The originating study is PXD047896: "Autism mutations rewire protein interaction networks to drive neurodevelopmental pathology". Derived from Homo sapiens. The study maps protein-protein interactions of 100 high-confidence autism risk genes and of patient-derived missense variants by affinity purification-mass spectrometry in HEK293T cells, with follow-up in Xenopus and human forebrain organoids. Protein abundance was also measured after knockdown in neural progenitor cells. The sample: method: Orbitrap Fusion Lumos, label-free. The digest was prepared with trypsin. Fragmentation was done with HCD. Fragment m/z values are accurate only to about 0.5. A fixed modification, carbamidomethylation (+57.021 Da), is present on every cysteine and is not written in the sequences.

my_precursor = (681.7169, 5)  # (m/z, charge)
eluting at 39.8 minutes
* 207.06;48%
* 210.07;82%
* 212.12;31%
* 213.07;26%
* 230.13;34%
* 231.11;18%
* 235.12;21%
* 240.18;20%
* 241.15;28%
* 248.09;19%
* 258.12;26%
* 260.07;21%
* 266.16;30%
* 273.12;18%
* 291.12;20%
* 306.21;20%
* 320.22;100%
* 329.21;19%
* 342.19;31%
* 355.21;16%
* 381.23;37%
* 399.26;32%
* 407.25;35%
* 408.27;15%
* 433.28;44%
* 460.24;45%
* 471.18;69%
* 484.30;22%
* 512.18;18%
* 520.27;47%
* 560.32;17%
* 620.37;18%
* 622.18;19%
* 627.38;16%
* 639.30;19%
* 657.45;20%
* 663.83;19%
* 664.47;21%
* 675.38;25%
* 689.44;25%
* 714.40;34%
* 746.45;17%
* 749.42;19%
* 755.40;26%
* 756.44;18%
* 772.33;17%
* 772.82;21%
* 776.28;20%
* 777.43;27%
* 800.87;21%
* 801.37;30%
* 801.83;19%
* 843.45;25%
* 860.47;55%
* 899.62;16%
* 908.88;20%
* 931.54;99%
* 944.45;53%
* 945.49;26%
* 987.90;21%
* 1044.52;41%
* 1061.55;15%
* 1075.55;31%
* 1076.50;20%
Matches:
1) QETGIAGHPTYQFSAN(deam)TGPAHYMTEGHLTMR (0.75)
2) QETGIAGHPTYQFSANTGPAHYMTEGHLTMR at M+1 (0.05)
Measured neutral mass: 3403.548 Da
Assignments (top candidate): y2 = 306.21 | y3 = 407.25 | y4 = 520.27 | y5 = 657.45 | y6 = 714.40 | y7 = 843.45 | y8 = 944.45 | y9 = 1075.55 | y14++ = 800.87 | y16++ = 908.88 | y18++ = 987.90 | y19++ = 1061.55 | b2 = 258.12 | b18++ = 931.54 | b2-H2O = 240.18 | b2-NH3 = 241.15 | b3-NH3 = 342.19 | a2 = 230.13 | y5++ or b7++ = 329.21 | b7-H2O or y5-H2O = 639.30 | b8-NH3 or b22+++ = 777.43 | y8 M+1 = 945.49 | y9 M+1 = 1076.50